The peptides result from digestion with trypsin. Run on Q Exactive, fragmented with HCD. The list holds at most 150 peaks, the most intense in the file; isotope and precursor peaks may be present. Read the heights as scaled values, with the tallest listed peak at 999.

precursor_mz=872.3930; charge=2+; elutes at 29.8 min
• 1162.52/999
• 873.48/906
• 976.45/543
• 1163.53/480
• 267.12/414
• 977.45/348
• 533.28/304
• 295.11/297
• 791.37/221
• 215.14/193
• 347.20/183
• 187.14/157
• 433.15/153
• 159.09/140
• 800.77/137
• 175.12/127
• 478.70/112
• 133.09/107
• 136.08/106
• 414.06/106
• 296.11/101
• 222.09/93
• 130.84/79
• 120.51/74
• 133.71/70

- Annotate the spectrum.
  y1 = 175.12, y3 = 347.20, y4 = 533.28, y6 = 791.37, y8 = 976.45, y9 = 1162.52, b2 = 295.11, a2 = 267.12, Imm-Y = 136.08, Imm-W = 159.09, y8 M+1 = 977.45, y9 M+1 = 1163.53

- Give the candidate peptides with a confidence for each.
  {"MYSSLWNAEEWATR": "high"}

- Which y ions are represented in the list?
  y1, y3, y4, y6, y8 and y9.

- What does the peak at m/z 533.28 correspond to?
  The annotation at m/z 533.28 is y4, which stands for the last 4 residues (WATR), charge 1+.

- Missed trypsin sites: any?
  None.

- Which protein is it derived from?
  Probable xyloglucan endotransglucosylase/hydrolase protein 23 (XTH23, Q38910, Arabidopsis thaliana), residues 184 to 197; the same sequence is also encoded elsewhere (other genes: 1).